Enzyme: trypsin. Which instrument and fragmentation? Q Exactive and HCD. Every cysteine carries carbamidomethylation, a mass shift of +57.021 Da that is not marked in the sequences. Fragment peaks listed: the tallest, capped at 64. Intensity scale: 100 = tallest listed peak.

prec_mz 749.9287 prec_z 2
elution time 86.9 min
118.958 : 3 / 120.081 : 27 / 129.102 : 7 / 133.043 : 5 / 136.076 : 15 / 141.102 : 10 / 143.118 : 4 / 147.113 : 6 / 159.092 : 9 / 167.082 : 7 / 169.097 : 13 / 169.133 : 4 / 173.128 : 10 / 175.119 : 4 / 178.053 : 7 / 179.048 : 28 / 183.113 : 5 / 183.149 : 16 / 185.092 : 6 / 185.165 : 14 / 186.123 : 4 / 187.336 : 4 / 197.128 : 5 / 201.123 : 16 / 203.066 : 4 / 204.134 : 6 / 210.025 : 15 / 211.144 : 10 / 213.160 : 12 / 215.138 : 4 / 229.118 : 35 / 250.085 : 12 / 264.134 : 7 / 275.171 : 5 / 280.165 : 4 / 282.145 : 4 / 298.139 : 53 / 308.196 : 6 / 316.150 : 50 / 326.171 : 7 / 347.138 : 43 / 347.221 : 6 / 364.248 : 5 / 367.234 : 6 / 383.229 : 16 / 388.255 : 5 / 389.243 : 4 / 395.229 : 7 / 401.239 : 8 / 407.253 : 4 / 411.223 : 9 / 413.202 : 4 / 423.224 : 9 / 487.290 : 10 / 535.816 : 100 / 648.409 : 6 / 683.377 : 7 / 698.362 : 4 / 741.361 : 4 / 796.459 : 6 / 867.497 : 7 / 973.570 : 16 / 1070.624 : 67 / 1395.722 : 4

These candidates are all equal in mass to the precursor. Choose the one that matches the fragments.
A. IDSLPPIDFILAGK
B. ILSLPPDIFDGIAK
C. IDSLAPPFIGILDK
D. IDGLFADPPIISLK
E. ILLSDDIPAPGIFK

Answer: A, IDSLPPIDFILAGK. Match counts for b and y ions: 11 for A, 2 for B, 5 for C, 2 for D and 2 for E.

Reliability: 99%
What each peak is: 120.081: immonium F; 129.102: y1-H2O; 147.113: y1; 183.149: int LP-CO; 186.123: y2-H2O; 201.123: a2; 203.066: int DS; 204.134: y2; 211.144: int LP; 229.118: b2; 275.171: y3; 298.139: b3-H2O; 308.196: int LPP; 316.150: b3; 326.171: int PID; 388.255: y4; 395.229: int SLPP; 411.223: b4-H2O; 413.202: int DSLP; 423.224: int PPID; 487.290: y9²⁺; 535.816: y10²⁺; 648.409: y6; 683.377: int PPIDFI; 973.570: y9; 1070.624: y10